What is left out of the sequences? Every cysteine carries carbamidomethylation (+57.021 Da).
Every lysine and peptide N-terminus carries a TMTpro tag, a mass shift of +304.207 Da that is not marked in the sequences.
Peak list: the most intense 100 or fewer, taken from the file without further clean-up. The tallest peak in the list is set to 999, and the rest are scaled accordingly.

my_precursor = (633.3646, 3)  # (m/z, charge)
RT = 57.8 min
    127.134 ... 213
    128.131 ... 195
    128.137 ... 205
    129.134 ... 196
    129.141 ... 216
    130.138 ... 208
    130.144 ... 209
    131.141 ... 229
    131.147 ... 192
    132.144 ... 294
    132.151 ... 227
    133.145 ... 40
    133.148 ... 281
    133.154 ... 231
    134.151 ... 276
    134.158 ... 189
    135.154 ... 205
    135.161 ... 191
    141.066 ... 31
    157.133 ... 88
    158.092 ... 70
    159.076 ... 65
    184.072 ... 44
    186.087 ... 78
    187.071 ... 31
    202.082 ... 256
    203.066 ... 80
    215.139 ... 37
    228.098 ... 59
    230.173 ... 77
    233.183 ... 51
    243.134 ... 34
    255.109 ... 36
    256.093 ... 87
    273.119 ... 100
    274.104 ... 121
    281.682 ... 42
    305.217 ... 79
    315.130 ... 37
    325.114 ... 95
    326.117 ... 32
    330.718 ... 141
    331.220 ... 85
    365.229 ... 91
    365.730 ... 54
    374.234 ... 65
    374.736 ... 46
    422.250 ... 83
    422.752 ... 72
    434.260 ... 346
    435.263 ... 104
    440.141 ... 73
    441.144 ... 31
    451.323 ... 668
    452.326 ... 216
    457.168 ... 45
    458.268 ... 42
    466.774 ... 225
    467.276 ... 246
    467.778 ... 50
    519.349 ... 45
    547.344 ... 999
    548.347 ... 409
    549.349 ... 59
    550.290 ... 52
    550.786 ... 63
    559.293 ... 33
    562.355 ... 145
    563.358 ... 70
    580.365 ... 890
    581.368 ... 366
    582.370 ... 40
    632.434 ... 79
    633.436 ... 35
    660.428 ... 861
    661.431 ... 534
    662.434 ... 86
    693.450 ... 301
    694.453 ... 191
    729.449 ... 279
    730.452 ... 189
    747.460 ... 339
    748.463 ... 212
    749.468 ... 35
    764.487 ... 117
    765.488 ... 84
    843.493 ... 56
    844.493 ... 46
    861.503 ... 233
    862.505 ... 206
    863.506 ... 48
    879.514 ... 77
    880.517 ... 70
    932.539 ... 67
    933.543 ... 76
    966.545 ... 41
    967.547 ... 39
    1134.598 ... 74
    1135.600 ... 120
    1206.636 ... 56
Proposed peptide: ELISNASDALEK (prob. 0.99)
Mods: only the fixed ones
Error: +3.5 ppm
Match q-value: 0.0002
Precursor neutral mass: 1897.072 Da
Matched peaks: 127.13 reporter, 128.13 reporter, 128.14 reporter, 129.13 reporter, 129.14 reporter, 130.14 reporter, 130.14 reporter, 131.14 reporter, 131.15 reporter, 132.14 reporter, 132.15 reporter, 133.15 reporter, 133.15 reporter, 133.15 reporter, 134.15 reporter, 134.16 reporter, 135.15 reporter, 135.16 reporter, 141.07 int(AS-18), 158.09 int(NA-28), 159.08 int(AS), 184.07 int(SN-18), 186.09 int(NA), 187.07 int(DA), 202.08 int(SN), 203.07 int(SD), 215.14 int(LE-28), 243.13 int(LE), 255.11 int(SNA-18), 256.09 int(ASD-18), 273.12 int(SNA), 274.10 int(ASD), 281.68 y2-18(2+), 305.22 tag ion, 374.23 y4-17(2+), 374.74 y4-17(2+) M+1, 434.26 b1, 435.26 b1 M+1, 451.32 y1, 452.33 y1 M+1, 519.35 a2, 547.34 b2, 548.35 b2 M+1, 549.35 b2 M+2, 562.36 y2-18, 563.36 y2-18 M+1, 580.37 y2, 581.37 y2 M+1, 582.37 y2 M+2, 660.43 b3, 661.43 b3 M+1, 662.43 b3 M+2, 693.45 y3, 694.45 y3 M+1, 729.45 b4-18, 730.45 b4-18 M+1, 747.46 b4, 748.46 b4 M+1, 749.47 b4 M+2, 764.49 y4, 765.49 y4 M+1, 843.49 b5-18, 844.49 b5-18 M+1, 861.50 b5, 862.51 b5 M+1, 863.51 b5 M+2, 879.51 y5, 880.52 y5 M+1, 932.54 b6, 933.54 b6 M+1, 966.55 y6, 967.55 y6 M+1, 1134.60 b8

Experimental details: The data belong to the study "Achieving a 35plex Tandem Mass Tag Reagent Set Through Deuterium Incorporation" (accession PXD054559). The sample was prepared from Homo sapiens. Sample conditions: material: cells. Cleaved with trypsin. Fragmentation: HCD.